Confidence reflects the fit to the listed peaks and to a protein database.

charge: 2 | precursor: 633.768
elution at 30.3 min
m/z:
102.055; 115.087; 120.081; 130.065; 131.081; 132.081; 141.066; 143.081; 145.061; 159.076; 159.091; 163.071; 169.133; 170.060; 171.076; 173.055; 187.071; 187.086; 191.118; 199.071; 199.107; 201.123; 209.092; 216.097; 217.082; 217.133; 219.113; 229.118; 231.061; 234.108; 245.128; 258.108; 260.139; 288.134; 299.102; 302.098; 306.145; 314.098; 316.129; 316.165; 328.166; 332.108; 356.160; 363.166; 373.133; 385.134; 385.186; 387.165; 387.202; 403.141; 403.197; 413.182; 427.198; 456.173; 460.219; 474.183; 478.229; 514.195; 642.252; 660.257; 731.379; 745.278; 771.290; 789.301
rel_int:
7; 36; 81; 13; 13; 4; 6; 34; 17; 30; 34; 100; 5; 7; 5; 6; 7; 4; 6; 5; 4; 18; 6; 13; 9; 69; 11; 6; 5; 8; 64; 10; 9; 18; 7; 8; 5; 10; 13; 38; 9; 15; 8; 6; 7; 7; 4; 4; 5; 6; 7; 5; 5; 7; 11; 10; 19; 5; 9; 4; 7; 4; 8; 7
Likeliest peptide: AADDTWEPFASG [99%]
Formula: C56H75N13O21
Calculated monoisotopic mass: 1265.5200 Da
Matched intensity: 84%
Bond coverage: 8 of 11
Source protein: Transthyretin (TTR, P02766)
Species: Homo sapiens
Termini: one end was not made by the enzyme
Assignments:
Imm-E: 102.055
a2: 115.087
Imm-F: 120.081
AS-CO internal: 131.081
AS-H2O internal: 141.066
b2: 143.081
y2-H2O: 145.061
AS internal: 159.076
Imm-W: 159.091
y2: 163.071
AD internal: 187.071
FA-CO internal: 191.118
DT-H2O internal: 199.071
y3-H2O: 216.097
DT internal: 217.082
PF-CO internal: 217.133
FA internal: 219.113
DD internal: 231.061
y3: 234.108
PF internal: 245.128
b3: 258.108
TW-CO internal: 260.139
TW internal: 288.134
ADD internal: 302.098
FAS internal: 306.145
DDT-H2O internal: 314.098
WE internal: 316.129
PFA internal: 316.165
DDT internal: 332.108
y4-H2O: 363.166
b4: 373.133
PFAS internal: 403.197
WEP internal: 413.182
b5-H2O: 456.173
y5-H2O: 460.219
b5: 474.183
y5: 478.229
b6-H2O: 642.252
b6: 660.257
b7-H2O: 771.290
b7: 789.301

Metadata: The sample was taken from Homo sapiens. Recorded for this sample: material: normal palmar fascia explant tissue; clinical group: normal (carpal tunnel surgery control). Proteolysis was carried out with trypsin. Spectra were acquired on Q Exactive.